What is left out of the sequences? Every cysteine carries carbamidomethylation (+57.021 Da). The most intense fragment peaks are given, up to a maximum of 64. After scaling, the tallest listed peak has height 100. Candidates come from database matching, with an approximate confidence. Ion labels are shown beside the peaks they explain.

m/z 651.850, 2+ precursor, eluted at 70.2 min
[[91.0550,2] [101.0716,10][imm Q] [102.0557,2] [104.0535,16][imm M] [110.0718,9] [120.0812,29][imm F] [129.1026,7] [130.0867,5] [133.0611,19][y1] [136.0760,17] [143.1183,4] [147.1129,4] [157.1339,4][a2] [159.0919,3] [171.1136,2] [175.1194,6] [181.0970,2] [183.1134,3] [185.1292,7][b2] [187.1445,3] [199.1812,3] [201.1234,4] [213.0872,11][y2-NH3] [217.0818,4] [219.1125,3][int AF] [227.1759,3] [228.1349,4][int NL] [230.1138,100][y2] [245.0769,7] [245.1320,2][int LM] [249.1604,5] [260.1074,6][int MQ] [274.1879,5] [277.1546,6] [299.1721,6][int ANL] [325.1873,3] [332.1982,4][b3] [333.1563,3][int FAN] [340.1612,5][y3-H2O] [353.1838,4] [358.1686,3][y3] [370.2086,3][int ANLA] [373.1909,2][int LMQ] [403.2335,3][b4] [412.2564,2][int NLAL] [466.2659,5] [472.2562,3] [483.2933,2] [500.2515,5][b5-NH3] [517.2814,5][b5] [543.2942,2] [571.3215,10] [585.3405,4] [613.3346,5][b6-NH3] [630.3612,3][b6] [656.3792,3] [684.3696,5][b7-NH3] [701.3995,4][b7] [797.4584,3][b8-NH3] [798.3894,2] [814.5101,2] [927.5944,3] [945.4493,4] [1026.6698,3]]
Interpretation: LAFANLALMQPN (confidence 99%)
Monoisotopic mass: 1301.6802 Da
Bond coverage: 9 of 11
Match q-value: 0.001
Order taken from the database: L1-A2, L8-M9

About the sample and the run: Enzymatic digestion was performed using trypsin. Fragmented by HCD.